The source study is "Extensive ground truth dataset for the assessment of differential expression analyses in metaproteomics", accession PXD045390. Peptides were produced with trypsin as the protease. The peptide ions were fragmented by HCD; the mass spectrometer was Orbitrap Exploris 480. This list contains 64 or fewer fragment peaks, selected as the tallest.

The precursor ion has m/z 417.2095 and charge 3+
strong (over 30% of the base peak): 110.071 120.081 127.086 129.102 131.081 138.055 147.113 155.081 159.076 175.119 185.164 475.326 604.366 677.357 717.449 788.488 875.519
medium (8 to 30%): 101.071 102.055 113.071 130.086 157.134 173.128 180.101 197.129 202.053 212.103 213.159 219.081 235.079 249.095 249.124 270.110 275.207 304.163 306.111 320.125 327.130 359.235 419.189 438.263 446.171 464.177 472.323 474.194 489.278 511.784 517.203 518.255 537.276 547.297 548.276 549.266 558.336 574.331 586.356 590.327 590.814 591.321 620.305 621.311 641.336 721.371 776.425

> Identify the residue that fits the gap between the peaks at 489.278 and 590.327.
The two peaks differ by 101.049; this matches threonine (T), residue mass 101.048.

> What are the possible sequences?
GPGDFVSTADRK (99%)

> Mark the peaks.
120.081	immonium F
127.086	a2
129.102	y1-H2O
130.086	y1-NH3
147.113	y1
155.081	b2
212.103	b3
270.110	int(PGD)
320.125	int(GDF)
327.130	b4
419.189	int(GDFV)
474.194	b5
489.278	y4
548.276	y10++
590.327	y5
677.357	y6
776.425	y7
Probably mixed in: ASAM(ox)SAIESIKK (3+), giving b2 159.076, y2 275.207, b5 464.177, y4 475.326, y5 604.366, y6 717.449, y7 788.488, y8 875.519